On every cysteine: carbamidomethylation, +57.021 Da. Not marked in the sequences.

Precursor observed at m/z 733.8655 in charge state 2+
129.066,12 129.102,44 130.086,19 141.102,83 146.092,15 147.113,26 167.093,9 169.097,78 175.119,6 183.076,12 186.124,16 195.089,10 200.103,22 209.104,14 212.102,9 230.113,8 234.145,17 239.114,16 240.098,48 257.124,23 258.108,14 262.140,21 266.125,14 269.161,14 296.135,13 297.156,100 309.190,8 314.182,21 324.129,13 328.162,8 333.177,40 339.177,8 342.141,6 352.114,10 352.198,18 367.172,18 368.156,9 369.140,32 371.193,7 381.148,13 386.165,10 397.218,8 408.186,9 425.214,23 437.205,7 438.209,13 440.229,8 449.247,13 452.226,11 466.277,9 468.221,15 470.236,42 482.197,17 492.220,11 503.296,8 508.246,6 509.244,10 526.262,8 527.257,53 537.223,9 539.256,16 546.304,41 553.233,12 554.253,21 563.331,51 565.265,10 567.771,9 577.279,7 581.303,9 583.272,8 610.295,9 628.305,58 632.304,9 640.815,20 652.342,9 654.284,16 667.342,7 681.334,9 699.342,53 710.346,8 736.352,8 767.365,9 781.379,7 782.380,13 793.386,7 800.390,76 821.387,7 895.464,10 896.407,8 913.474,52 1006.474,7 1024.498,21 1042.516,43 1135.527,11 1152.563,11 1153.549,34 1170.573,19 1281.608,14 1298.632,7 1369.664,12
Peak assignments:
* 129.102 = y1-H2O
* 130.086 = y1-NH3
* 141.102 = a2
* 147.113 = y1
* 167.093 = int GH-CO
* 169.097 = b2
* 195.089 = int GH
* 200.103 = int AQ
* 209.104 = int HA
* 212.102 = int ATG-H2O
* 230.113 = int ATG
* 240.098 = int QE-H2O
* 257.124 = int QQ
* 258.108 = int QE
* 262.140 = y2
* 266.125 = int GHA
* 269.161 = a3
* 296.135 = int TGH
* 297.156 = b3
* 324.129 = int HAD
* 328.162 = int AQQ
* 333.177 = y3
* 367.172 = int ATGH
* 368.156 = int QQE-H2O
* 371.193 = int QEL
* 386.165 = int QQE
* 397.218 = a4
* 408.186 = b4-NH3
* 425.214 = b4
* 452.226 = y4-H2O
* 470.236 = y4
* 509.244 = y5-H2O
* 526.262 = a5
* 527.257 = y5
* 554.253 = b5
* 577.279 = y11-NH3++
* 610.295 = y6-H2O
* 628.305 = y6
* 640.815 = y12-H2O++
* 667.342 = b6
* 681.334 = y7-H2O
* 699.342 = y7
* 782.380 = y8-H2O
* 800.390 = y8
* 895.464 = y9-H2O
* 913.474 = y9
* 1024.498 = y10-H2O
* 1042.516 = y10
* 1152.563 = y11-H2O
* 1153.549 = y11-NH3
* 1170.573 = y11
* 1281.608 = y12-NH3
* 1298.632 = y12
* 1369.664 = y13
Suggested sequence: PAQQELTATGHADK, probability 99%
Modified residues: none
Molecular formula: C61H99N19O23
Precursor error: +0.2 ppm
Explained intensity: 69%
Backbone bonds with an ion: 13 of 13
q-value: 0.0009

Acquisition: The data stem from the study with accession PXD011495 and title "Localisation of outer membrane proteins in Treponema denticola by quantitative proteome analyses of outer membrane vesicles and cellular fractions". The sample comes from Treponema denticola ATCC 35405. Sample details: strain: ATCC 35405. Digestion: trypsin. Fragmentation: HCD; instrument: Q Exactive.